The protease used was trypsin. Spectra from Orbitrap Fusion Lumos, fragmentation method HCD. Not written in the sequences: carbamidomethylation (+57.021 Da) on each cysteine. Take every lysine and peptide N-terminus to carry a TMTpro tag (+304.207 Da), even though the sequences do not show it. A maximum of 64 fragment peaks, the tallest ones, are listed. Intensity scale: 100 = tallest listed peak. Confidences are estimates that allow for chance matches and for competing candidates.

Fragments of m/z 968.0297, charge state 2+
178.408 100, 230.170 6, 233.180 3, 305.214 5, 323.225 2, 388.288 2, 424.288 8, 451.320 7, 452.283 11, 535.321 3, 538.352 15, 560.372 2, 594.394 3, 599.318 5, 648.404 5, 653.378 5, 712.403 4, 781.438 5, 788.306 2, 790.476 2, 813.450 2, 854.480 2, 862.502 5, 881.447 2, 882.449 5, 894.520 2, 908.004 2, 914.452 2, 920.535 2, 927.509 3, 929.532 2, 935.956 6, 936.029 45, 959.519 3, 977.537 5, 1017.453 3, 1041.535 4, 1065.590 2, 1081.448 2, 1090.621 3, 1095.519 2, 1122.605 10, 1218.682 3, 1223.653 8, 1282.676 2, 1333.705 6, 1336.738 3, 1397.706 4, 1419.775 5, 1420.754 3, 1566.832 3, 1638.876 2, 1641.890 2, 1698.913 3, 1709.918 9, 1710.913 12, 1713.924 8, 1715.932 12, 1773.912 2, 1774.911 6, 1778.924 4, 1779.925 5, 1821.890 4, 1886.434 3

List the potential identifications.
FM(ox)ITGGNLQDSK
How sure: 99%

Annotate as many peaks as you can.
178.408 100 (?), 230.170 6 (?), 233.180 3 (?), 305.214 5 (tag ion), 323.225 2 (?), 388.288 2 (?), 424.288 8 (a1), 451.320 7 (y1), 452.283 11 (b1), 535.321 3 (b2-CH4SO), 538.352 15 (y2), 560.372 2 (?), 594.394 3 (?), 599.318 5 (b2), 648.404 5 (b3-CH4SO), 653.378 5 (y3), 712.403 4 (b3), 781.438 5 (y4), 788.306 2 (?), 790.476 2 (?), 813.450 2 (b4), 854.480 2 (?), 862.502 5 (?), 881.447 2 (?), 882.449 5 (?), 894.520 2 (y5), 908.004 2 (?), 914.452 2 (?), 920.535 2 (?), 927.509 3 (?), 929.532 2 (?), 935.956 6 (?), 936.029 45 (precursor-CH4SO++), 959.519 3 (precursor-NH3++), 977.537 5 (b7-CH4SO), 1017.453 3 (?), 1041.535 4 (b7), 1065.590 2 (y7), 1081.448 2 (?), 1090.621 3 (b8-CH4SO), 1095.519 2 (?), 1122.605 10 (y8), 1218.682 3 (b9-CH4SO), 1223.653 8 (y9), 1282.676 2 (b9), 1333.705 6 (b10-CH4SO), 1336.738 3 (y10), 1397.706 4 (b10), 1419.775 5 (y11-CH4SO), 1420.754 3 (?), 1566.832 3 (?), 1638.876 2 (?), 1641.890 2 (?), 1698.913 3 (?), 1709.918 9 (?), 1710.913 12 (?), 1713.924 8 (?), 1715.932 12 (?), 1773.912 2 (?), 1774.911 6 (?), 1778.924 4 (?), 1779.925 5 (?), 1821.890 4 (?), 1886.434 3 (?)

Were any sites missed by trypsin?
Zero missed sites.